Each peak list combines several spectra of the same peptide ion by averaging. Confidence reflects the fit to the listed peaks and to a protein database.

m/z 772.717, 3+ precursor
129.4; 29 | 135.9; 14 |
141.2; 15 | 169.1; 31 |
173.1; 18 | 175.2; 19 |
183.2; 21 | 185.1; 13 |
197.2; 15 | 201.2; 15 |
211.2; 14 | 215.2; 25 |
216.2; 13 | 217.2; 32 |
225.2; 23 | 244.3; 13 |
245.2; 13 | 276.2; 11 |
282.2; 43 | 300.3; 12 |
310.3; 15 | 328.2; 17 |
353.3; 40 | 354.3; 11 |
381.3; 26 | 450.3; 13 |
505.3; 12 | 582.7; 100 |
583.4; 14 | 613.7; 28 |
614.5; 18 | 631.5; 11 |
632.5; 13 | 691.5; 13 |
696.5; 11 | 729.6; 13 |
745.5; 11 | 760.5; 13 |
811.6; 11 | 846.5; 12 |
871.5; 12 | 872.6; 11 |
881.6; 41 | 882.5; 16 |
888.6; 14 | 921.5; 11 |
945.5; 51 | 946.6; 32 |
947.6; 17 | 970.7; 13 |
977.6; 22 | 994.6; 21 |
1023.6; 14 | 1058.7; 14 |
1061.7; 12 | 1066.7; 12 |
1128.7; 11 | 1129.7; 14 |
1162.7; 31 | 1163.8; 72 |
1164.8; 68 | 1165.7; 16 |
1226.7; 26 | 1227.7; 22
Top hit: MLTVTASVEASPAIGQM(ox)YFQR
Reliability: 99%
Alternative assignments: none in contention
Mods: oxidation on M17
Intensity explained: 20%
Residues whose order the peaks leave open: M1-S11, M17-Y18, F19-Q20
Identified fragments:
175.2: y(1)
450.3: y(3)
760.5: y(5)
888.6: y(6)
945.5: y(7)
1058.7: y(8)
1129.7: y(9)
1226.7: y(10)
871.5: y(6)-NH3
328.2: b(3)-H2O
217.2: a(2)
946.6: y(7) isotope
1227.7: y(10) isotope

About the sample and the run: Origin (species): Zea mays. Fragmentation used: HCD. Fragment m/z values are accurate only to about 0.5.